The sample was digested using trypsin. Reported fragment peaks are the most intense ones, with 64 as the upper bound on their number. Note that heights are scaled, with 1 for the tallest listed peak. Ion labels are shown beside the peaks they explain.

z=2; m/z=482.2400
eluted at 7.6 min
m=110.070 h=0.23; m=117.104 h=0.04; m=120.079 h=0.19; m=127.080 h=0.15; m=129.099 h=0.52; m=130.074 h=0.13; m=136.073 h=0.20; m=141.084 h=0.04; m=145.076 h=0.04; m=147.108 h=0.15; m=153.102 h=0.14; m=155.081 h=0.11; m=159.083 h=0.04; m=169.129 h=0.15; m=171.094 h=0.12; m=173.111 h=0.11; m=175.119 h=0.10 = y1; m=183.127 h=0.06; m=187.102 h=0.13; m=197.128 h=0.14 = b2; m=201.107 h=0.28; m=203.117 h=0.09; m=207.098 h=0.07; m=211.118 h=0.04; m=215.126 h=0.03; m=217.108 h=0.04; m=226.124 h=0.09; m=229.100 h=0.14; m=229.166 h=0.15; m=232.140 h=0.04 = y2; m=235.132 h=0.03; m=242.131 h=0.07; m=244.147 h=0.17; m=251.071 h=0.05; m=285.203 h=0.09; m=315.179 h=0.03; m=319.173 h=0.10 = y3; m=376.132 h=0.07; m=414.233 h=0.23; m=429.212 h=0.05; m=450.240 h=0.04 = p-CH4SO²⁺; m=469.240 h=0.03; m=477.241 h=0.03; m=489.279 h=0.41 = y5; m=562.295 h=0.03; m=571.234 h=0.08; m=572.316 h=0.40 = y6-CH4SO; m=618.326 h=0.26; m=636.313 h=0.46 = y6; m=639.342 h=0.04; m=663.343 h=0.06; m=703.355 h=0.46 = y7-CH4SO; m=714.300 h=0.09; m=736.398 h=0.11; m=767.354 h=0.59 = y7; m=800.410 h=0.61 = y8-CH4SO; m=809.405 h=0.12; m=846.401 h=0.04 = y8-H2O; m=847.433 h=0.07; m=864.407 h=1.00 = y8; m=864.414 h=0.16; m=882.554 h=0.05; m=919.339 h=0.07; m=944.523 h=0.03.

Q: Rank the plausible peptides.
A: VPMM(ox)GISGR [almost certain, 99%]

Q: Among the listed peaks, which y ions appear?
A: y1, y2, y3, y5, y6, y7 and y8.

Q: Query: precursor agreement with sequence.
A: Calculated m/z 482.2412 implies an error of -2.4 ppm.

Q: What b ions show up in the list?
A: b2.